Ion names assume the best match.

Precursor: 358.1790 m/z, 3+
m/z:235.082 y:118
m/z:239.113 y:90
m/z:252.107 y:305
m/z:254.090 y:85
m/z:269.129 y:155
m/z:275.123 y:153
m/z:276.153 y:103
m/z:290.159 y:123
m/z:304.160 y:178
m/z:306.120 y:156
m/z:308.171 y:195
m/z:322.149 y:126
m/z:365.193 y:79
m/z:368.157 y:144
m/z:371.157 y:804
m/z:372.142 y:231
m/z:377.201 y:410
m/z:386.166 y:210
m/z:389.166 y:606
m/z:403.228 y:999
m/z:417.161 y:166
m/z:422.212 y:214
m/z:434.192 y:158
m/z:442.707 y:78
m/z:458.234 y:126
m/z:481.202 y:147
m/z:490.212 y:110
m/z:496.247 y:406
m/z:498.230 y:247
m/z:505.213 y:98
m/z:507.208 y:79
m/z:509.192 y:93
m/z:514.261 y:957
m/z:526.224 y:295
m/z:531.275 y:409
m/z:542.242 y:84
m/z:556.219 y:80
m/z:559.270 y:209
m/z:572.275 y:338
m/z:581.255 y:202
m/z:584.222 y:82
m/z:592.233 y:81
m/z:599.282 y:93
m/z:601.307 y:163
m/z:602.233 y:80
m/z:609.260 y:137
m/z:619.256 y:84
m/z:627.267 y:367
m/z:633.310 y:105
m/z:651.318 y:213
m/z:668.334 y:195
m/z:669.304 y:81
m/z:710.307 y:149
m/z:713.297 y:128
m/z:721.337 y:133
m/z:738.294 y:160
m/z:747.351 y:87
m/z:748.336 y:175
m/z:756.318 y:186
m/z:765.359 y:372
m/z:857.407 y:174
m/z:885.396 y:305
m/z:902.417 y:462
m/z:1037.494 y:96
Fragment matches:
276.15,y2
559.27,y5
514.26,b5
668.33,b7
542.24,y5-NH3
496.25,b5-H2O
651.32,b7-NH3
Assignment: GEKQAPGEEK
Confidence in the match: 85%
Formula: C44H73N13O18
Monoisotopic mass: 1071.5197 Da
Protein: Bromodomain containing 7 (Brd7, A0A0G2JTM7)
Protein positions: 69-78
Measured neutral mass: 1071.515 Da
Order not fixed by the main ion series: G1-A5, P6-G7, E9-K10

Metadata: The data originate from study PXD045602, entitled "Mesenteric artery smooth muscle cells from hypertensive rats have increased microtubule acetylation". Source organism: Rattus norvegicus. The sample: material: mesenteric artery; extract: anti-acetylated tubulin immunoprecipitation, trypsin and Glu-C digest. Protease used: trypsin. Analysis was carried out on timsTOF Pro. Where isotope peaks gave a fragment's charge, it was converted to its singly charged m/z.